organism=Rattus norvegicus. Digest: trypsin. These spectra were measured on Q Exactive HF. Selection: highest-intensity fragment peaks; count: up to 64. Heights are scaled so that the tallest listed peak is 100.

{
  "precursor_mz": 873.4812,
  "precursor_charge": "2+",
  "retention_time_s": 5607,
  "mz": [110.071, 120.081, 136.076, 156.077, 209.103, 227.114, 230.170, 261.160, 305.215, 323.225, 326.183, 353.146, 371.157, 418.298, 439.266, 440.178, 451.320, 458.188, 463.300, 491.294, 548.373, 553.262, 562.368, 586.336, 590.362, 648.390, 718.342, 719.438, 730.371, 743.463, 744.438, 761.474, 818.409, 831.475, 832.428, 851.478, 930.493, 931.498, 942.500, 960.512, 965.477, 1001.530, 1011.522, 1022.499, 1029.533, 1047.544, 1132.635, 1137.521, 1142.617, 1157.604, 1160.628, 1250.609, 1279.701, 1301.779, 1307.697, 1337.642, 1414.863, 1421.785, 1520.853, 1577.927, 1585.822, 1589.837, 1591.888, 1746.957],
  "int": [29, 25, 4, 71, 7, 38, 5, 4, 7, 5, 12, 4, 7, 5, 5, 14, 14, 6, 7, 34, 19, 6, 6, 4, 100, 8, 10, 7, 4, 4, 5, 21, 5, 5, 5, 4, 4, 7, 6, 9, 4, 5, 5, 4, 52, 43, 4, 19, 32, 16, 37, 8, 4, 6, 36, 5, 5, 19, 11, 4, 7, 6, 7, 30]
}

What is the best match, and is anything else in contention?
(tmtpro)-WVPGSESLFLVAH
How sure: 99%

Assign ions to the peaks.
110.071 -> immonium H; 120.081 -> immonium F; 156.077 -> y1; 209.103 -> y2-18; 227.114 -> y2; 261.160 -> internal-LF; 305.215 -> whole tag; 326.183 -> y3; 371.157 -> internal-PGSE; 439.266 -> y4; 458.188 -> internal-PGSES; 463.300 -> a1; 491.294 -> b1; 562.368 -> a2; 586.336 -> y5; 590.362 -> b2; 744.438 -> b4; 831.475 -> b5; 942.500 -> b6-18; 960.512 -> b6; 1029.533 -> b7-18; 1047.544 -> b7; 1132.635 -> a8; 1142.617 -> b8-18; 1160.628 -> b8; 1279.701 -> a9; 1307.697 -> b9

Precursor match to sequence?
Referenced to the computed m/z of 873.4809, the error is +0.3 ppm.

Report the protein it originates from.
WD repeat domain 20 (Wdr20, A0A8I6A891), residues 231 to 243.